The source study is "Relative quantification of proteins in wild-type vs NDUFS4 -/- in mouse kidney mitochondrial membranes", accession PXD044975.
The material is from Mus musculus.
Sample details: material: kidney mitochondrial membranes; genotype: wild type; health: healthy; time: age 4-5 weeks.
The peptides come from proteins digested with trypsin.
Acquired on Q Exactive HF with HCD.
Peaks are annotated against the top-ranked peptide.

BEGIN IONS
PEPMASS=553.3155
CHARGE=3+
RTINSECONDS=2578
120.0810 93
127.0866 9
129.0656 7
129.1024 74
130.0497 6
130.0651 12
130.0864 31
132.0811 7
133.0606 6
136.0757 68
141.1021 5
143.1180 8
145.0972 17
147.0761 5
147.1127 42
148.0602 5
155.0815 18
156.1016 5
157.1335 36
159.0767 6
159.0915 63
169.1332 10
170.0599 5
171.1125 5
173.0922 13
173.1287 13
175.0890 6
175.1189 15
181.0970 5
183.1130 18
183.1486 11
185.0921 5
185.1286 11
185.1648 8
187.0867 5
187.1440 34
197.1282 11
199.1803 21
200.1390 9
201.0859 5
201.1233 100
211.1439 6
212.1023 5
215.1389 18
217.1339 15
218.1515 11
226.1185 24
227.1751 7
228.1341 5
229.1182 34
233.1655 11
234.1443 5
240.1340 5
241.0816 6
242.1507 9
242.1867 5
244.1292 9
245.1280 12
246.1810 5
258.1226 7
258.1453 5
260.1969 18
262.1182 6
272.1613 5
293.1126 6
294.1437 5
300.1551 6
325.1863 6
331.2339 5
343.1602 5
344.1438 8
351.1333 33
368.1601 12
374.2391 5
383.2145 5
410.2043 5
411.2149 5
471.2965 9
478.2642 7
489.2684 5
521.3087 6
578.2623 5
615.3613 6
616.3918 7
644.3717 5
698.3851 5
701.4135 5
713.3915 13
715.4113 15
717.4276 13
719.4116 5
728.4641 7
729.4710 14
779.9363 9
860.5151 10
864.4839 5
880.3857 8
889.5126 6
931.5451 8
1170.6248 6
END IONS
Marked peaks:
mz,ion
147.1127,y1+
260.1969,y2+
374.2391,y3+
521.3087,y4+
717.4276,y6+
715.4113,y12++
779.9363,y13++
229.1182,b2+
129.1024,y1-H2O+
130.0864,y1-NH3+
242.1867,y2-H2O+
201.1233,a2+
120.0810,immonium F
Match: VESLIQRDPVFNLK (0.99)
Matched intensity: 33%
Bond coverage: 7 of 13
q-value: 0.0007
Organism: Mus musculus
Observed mass: 1656.925 Da
Order not shown by the fragments: S3-D8, P9-V10